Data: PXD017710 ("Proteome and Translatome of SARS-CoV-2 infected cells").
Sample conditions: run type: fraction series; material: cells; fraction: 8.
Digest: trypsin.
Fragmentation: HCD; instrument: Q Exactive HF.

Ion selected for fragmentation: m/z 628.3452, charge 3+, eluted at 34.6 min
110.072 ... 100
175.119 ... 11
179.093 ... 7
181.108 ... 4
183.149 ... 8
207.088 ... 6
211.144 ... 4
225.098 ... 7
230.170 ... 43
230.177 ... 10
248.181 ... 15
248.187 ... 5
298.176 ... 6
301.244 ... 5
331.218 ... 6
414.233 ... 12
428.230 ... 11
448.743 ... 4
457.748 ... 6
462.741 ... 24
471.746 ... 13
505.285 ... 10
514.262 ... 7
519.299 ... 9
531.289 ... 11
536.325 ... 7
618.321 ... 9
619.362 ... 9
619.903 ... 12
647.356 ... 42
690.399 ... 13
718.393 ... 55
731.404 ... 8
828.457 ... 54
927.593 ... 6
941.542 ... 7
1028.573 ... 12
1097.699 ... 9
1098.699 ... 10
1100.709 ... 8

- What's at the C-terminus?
  It is arginine (R).

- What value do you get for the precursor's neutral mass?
  1882.014 Da, i.e. (m/z − 1.00728) × 3.

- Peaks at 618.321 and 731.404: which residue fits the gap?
  Observed 113.083, residue mass 113.084, matched to leucine or isoleucine (L/I).

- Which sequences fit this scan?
  [TMT6plex]-TTSQAHSLPLSPASTR
Reliability: confident

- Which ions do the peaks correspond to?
  110.07 imm. H; 718.39 b5+; 828.46 y8+; 230.17 tag ion; 647.36 b4+; 462.74 b7-H2O++; 690.40 a5+; 471.75 b7++; 1028.57 y10+; 428.23 b6++; 175.12 y1+; 531.29 y5+; 619.36 a4+; 618.32 y6+; 519.30 b3+; 183.15 int(LP-CO); 731.40 y7+; 941.54 y9+; 514.26 y5-NH3+; 225.10 int(HS); 298.18 int(SLP); 207.09 int(HS-H2O); 331.22 b1+; 211.14 int(LP)

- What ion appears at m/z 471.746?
  The signal at m/z 471.746 corresponds to b7++, namely the first 7 residues (TTSQAHS), charge 2+.

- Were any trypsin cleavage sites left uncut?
  None were missed.